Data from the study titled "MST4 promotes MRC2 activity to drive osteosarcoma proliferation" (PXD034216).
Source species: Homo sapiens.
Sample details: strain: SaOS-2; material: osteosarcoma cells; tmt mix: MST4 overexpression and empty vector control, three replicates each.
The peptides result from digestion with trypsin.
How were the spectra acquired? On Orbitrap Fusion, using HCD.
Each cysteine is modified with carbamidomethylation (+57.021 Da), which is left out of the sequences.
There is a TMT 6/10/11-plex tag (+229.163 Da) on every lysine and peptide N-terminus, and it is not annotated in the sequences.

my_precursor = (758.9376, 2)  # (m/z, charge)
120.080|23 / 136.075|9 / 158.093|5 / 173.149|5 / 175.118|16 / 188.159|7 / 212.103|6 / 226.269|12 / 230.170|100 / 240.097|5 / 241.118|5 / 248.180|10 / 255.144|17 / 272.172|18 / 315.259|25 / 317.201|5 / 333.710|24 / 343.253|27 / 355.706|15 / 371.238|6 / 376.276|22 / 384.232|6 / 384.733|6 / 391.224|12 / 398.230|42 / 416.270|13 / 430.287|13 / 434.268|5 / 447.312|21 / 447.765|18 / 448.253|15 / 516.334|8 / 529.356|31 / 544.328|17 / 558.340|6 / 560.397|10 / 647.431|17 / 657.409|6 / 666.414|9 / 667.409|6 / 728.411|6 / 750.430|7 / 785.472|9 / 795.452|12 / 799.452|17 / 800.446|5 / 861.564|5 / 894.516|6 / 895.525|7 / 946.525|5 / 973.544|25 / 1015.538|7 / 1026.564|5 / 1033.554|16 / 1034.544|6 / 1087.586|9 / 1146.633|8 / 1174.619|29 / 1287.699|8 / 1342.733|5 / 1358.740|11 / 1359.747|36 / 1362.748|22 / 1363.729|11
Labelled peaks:
  175.118 y1 +R
  272.172 y2 +P
  371.238 y3 +V
  973.544 y9
  1087.586 y10 +N
  1174.619 y11 +S
  343.253 b1 +I
  430.287 b2 +S
  544.328 b3 +N
  728.411 b5 +PS
  799.452 b6 +A
  946.525 b7 +F
  1033.554 b8 +S
  1146.633 b9 +I
  158.093 y1-NH3
  255.144 y2-NH3
  1015.538 b8-H2O
  315.259 a1
  516.334 a3
  750.430 precursor-NH3 2+
  120.080 imm(F)
  230.170 whole tag
Proposed sequence: ISNPSAFSIVPR - confident, 99%
Molecular formula: C66[13C]4H114N17[15N]O19 | Mass error: -0.4 ppm | Explained intensity: 45% | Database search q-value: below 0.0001 | From protein: MAX gene-associated protein (MGA, Q8IWI9) | Observed mass: 1515.861 Da | Stretches of unproven order: P4-S5